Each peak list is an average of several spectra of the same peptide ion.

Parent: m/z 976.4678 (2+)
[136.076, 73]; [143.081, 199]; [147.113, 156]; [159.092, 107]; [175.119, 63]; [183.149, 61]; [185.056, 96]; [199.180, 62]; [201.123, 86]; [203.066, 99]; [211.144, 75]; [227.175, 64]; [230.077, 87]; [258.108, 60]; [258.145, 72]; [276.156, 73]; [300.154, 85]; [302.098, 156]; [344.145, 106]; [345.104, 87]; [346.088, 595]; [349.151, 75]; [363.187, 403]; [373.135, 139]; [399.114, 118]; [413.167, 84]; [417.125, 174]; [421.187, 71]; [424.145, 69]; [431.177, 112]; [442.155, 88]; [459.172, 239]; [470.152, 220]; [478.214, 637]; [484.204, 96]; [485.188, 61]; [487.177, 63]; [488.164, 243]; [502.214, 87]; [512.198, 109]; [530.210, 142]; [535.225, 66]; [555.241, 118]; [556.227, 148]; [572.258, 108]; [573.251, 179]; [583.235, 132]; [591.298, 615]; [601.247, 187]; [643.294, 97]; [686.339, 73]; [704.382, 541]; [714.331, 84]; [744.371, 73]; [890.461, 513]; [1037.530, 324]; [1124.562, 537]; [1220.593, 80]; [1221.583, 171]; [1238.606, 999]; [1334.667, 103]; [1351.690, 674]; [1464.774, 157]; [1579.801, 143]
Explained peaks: y1 (147.113); y2 (276.156); y3 (363.187); y4 (478.214); y5 (591.298); y6 (704.382); y7 (890.461); y8 (1037.530); y9 (1124.562); y10 (1238.606); y11 (1351.690); y12 (1464.774); y13 (1579.801); b2 (143.081); b3 (258.108); b4 (373.135); b5 (488.164); b6 (601.247); b7 (714.331); y2-H2O (258.145); y10-H2O (1220.593); y10-NH3 (1221.583); y11-NH3 (1334.667); b5-H2O (470.152); b6-H2O (583.235); a6 (573.251); a7 (686.339); DS-H2O internal (185.056); LL-CO internal (199.180); DS internal (203.066); LL internal (227.175); AN(deam)D internal (302.098); DDL internal (344.145); N(deam)DD internal (346.088); NSF internal (349.151); AN(deam)DD internal (417.125); SFW internal (421.187); N(deam)DDL internal (459.172); NSFW internal (535.225); immonium W (159.092)
Interpretation: AAN(deam)DDLLNSFWLLDSEK
Assignment confidence: 99%
Monoisotopic mass: 1950.9211 Da
Backbone bonds with an ion: 15 of 16
Species: Escherichia coli

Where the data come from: Organism of origin: Escherichia coli. Ions fragmented via HCD.